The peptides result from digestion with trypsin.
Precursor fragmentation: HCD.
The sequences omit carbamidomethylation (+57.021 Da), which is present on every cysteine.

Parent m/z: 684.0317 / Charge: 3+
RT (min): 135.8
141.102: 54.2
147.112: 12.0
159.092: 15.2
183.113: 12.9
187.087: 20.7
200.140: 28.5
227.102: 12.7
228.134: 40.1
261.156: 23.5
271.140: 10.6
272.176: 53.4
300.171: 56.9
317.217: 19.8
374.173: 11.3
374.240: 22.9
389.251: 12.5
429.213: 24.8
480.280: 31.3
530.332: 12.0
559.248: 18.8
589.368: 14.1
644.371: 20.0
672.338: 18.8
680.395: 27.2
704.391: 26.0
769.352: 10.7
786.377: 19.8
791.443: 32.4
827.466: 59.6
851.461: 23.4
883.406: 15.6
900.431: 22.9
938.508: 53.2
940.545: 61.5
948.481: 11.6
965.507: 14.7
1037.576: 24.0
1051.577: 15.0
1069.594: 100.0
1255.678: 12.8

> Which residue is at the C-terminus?
Lysine, i.e. K.

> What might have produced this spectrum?
NLNPEFANIVFFNGVLNK
Est. probability: 99%

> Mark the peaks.
147.112	y1
200.140	a2
228.134	b2
261.156	y2
271.140	int. NGV
374.173	int. PEF
374.240	y3
530.332	y5
559.248	int. PEFAN
644.371	y6
672.338	int. PEFANI
769.352	b7-NH3
786.377	b7
791.443	y7
938.508	y8
1037.576	y9

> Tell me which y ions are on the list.
y1, y2, y3, y5, y6, y7, y8 and y9.

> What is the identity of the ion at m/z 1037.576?
m/z 1037.576 is due to y9, that is, the last 9 residues (VFFNGVLNK), charge 1+.